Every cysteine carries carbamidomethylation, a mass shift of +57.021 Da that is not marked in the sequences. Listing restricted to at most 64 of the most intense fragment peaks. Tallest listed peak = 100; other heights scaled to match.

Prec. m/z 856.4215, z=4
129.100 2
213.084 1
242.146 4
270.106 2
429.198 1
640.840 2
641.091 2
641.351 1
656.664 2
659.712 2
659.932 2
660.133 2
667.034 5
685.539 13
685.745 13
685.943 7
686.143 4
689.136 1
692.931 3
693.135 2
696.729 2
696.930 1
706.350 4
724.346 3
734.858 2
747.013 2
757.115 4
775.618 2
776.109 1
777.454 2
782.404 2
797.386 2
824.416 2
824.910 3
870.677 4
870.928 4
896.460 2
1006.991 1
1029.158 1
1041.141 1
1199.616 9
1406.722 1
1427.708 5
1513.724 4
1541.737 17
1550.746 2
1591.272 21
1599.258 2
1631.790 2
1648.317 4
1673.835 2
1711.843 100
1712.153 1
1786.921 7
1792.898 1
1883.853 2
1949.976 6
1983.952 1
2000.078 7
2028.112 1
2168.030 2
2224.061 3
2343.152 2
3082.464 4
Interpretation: GAIVGPDISQLNFIVTQYGPDPLEKPEETKE with a calcium ion in place of two protons (+37.947 Da) (unlocalised) [40%]; another sequence or form [60%]
Measured neutral mass: 3421.657 Da
Fragment matches:
242.15  b3
270.11  GPD internal
706.35  y12++
734.86  y13++
1199.62  y10
1541.74  y27++
1591.27  y28++
1631.79  y14
1711.84  precursor++
2224.06  b21
3082.46  y27

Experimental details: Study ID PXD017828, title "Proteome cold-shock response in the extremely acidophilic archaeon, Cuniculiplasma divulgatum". Organism: Cuniculiplasma divulgatum. Sample conditions: strain: S5 (JCM 30642T); material: cells; medium: modified DSMZ medium 88. The enzyme used for digestion was trypsin.